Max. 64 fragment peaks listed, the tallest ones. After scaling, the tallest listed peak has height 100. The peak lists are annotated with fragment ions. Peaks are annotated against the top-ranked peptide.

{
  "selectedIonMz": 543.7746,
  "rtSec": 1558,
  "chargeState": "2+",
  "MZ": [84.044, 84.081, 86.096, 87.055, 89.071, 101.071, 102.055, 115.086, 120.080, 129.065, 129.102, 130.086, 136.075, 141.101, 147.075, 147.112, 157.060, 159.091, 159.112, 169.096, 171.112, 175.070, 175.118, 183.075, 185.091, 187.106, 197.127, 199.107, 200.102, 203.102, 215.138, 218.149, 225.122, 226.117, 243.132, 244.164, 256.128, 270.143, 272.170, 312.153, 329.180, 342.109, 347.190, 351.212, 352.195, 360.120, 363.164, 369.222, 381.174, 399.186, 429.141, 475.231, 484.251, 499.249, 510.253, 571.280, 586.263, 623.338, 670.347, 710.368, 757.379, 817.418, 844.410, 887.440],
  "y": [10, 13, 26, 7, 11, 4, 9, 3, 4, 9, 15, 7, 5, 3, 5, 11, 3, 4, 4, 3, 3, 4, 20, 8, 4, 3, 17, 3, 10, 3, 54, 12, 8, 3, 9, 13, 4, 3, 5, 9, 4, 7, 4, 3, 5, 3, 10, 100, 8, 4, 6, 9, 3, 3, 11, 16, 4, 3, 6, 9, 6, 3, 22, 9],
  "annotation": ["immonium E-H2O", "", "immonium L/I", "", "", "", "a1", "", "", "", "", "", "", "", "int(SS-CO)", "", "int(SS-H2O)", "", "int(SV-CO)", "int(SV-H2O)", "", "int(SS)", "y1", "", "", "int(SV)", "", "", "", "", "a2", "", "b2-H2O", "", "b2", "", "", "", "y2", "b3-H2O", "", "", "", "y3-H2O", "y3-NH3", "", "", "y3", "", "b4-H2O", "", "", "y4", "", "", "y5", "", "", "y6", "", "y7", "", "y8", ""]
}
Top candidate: EISSVSDPPR
Estimated probability: 0.99
Elemental formula: C45H75N13O18; Explained intensity: 55%; Bond coverage: 8 of 9; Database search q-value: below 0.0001; Protein: Tripartite motif containing 35-13 (A0A671XWG1); Location: 52-61; Organism: Sparus aurata; Precursor neutral mass: 1085.535 Da
Probably co-isolated: ETM[+15.9949]SIYEAK, charge 2, m/z 544.25; its peaks: y1 147.112, y2 218.149, y3 347.190, y4 510.253, y5 623.338, y6 710.368

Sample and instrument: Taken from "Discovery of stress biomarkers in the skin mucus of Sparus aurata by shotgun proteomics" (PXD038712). The sample was obtained from Sparus aurata. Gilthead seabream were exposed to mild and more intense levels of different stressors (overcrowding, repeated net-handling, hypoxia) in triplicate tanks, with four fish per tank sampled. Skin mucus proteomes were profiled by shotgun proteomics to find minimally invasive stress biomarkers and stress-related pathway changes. Conditions of this sample: material: skin mucus; treatment: hypoxia. The proteins had been digested by trypsin. Mass spectrometer: Q Exactive.